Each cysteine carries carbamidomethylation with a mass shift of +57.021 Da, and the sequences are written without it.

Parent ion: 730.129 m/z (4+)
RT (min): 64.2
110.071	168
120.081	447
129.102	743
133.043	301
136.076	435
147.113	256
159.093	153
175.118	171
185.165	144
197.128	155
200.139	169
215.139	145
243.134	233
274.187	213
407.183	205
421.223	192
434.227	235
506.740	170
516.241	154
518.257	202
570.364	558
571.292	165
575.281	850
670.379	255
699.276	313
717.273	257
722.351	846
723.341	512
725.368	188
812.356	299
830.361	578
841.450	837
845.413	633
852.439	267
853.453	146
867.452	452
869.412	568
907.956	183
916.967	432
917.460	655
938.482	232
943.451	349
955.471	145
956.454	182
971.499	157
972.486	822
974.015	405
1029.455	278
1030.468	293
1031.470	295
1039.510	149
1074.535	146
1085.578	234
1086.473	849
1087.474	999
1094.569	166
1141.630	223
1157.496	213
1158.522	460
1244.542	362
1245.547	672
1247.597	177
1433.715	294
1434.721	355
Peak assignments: 147.11: y1, 570.36: y6, 845.41: y8, 1074.54: y10, 1433.72: y13, 852.44: y16²⁺, 916.97: y17²⁺, 200.14: b2, 670.38: b6, 841.45: b8, 421.22: b8²⁺, 972.49: b9, 1085.58: b10, 1094.57: b20²⁺, 129.10: y1-H2O, 956.45: y9-NH3, 907.96: y17-H2O²⁺, 955.47: b9-NH3, 133.04: C(cam) immonium, 136.08: Y immonium, 917.46: y17²⁺ M+1, 1434.72: y13 M+1
Proposed peptide: KAEEIVNGMIEAAKPVYTQDCPLAAAK
Match confidence: 90%
PTMs: only the fixed ones; Formula: C127H209N33O41S2; Calculated monoisotopic mass: 2916.4725 Da; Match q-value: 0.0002; Protein match: Alanine--tRNA ligase, cytoplasmic (Aars1, Q8BGQ7); Species: Mus musculus; Precursor neutral mass: 2916.487 Da
Another precursor seems to contribute: SHSGSSSSLLSAGCFFGDEVR, 3+, precursor 729.66. Ions: 175.12: y1, 274.19: y2, 518.26: y4, 575.28: y5, 722.35: y6, 830.36: b9, 869.41: y7, 943.45: b10, 1029.46: y8, 1086.47: y9, 1244.54: y11

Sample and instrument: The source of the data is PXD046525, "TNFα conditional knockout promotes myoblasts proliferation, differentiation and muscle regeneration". Source organism: Mus musculus. Conditions of this sample: material: primary myoblasts; genotype: floxed control (Tnf flox); time: 2 days differentiation; extract: cytoplasmic protein fraction. Proteins were cut into peptides with trypsin. Measured on Orbitrap Exploris 480 (HCD).